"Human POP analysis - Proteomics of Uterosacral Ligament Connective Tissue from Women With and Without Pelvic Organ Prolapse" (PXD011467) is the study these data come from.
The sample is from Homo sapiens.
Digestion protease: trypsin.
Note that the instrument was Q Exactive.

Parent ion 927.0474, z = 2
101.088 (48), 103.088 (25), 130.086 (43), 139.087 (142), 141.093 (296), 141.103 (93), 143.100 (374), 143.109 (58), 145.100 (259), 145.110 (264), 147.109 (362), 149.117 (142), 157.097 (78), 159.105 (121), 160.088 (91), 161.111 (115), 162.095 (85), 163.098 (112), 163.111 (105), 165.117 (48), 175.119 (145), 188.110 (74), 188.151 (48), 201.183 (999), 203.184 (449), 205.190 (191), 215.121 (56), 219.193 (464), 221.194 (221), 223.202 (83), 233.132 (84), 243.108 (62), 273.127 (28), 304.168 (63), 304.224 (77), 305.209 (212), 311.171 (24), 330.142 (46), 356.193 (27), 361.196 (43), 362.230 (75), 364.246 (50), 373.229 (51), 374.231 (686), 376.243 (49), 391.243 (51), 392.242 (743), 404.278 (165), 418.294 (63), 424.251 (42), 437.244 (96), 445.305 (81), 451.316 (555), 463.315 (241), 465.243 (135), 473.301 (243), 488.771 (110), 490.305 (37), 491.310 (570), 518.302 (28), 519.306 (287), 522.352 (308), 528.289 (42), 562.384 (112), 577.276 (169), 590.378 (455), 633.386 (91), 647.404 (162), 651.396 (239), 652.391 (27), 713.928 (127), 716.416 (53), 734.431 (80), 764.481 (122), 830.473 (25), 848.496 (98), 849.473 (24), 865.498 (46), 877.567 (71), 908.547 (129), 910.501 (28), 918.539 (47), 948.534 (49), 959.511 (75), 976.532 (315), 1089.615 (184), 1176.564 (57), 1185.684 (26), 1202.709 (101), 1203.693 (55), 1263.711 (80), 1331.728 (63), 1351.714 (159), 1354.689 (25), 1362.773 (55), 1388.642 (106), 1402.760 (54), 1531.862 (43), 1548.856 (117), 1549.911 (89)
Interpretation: [iTRAQ8plex]-SVVGSNQLIEAK[iTRAQ8plex]
Reliability: 99%
Not ruled out: none
Modifications: an iTRAQ 8-plex tag on the N-terminus and an iTRAQ 8-plex tag on K12
Formula: C67[13C]14H141N21[15N]2O25
Calculated monoisotopic mass: 1852.0879 Da
Precursor mass error: -4.1 ppm
Explained intensity: 37%
Cleavages seen: 10 of 11
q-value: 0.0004
Protein: Septin-2 (SEPTIN2, Q15019)
Position in protein: 238-249
Ion assignments: y1 at 451.316, y2 at 522.352, y3 at 651.396, y4 at 764.481, y5 at 877.567, y9 at 1263.711, y10 at 1362.773, b1 at 392.242, b2 at 491.310, b3 at 590.378, b4 at 647.404, b5 at 734.431, b7 at 976.532, b8 at 1089.615, b9 at 1202.709, b10 at 1331.728, b11 at 1402.760, y3-H2O at 633.386, b2-H2O at 473.301, b5-H2O at 716.416, b6-H2O at 830.473, b7-NH3 at 959.511, b9-NH3 at 1185.684, a1 at 364.246, a2 at 463.315, a3 at 562.384, a7 at 948.534, prec-NH3++ at 918.539, SNQ internal at 330.142, NQL internal at 356.193, whole tag at 305.209